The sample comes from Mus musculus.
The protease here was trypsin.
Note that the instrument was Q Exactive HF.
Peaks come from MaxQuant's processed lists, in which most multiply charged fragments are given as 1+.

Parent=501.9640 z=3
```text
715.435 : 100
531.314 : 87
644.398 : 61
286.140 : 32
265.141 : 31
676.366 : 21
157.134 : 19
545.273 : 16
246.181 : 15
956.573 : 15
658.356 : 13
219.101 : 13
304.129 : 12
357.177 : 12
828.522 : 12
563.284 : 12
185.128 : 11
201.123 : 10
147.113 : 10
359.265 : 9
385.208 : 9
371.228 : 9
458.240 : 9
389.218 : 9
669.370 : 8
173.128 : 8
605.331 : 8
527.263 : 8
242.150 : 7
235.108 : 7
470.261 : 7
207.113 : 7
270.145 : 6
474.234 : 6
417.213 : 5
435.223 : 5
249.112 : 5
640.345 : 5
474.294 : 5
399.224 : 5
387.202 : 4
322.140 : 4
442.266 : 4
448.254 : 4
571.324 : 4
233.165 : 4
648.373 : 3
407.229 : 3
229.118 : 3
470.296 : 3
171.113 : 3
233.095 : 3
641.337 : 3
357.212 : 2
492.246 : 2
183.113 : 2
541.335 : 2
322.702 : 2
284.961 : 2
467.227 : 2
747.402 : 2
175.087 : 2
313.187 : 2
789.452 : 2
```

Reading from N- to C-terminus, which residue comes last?
Lysine (K).

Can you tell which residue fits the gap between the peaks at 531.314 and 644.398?
gap=113.084; residue=leucine or isoleucine (L/I); residue mass=113.084

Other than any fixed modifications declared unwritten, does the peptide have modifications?
Negative.

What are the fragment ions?
147.11 -> y1+; 246.18 -> y2+; 359.27 -> y3+; 474.29 -> y4+; 531.31 -> y5+; 644.40 -> y6+; 322.70 -> y6++; 715.44 -> y7+; 828.52 -> y8+; 956.57 -> y10+; 201.12 -> b2+; 435.22 -> b4+; 605.33 -> b6+; 676.37 -> b7+; 789.45 -> b8+; 183.11 -> b2-H2O+; 270.15 -> b3-H2O+; 417.21 -> b4-H2O+; 658.36 -> b7-H2O+; 173.13 -> a2+; 407.23 -> a4+; 648.37 -> a7+; 157.13 -> internal-AI-CO; 171.11 -> internal-IG; 185.13 -> internal-AI; 207.11 -> internal-SF-CO; 229.12 -> internal-DL; 235.11 -> internal-SF; 242.15 -> internal-IGA; 286.14 -> internal-IGD; 304.13 -> internal-SSF-H2O; 313.19 -> internal-GAIA; 322.14 -> internal-SSF; 357.18 -> internal-AIGD; 385.21 -> internal-GDLV; 389.22 -> internal-FIGA; 399.22 -> internal-IGDL

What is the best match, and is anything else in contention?
LSSFIGAIAIGDLVK (near certain, 99%)

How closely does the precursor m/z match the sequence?
Calculation gives m/z 501.9642, hence an error of -0.4 ppm.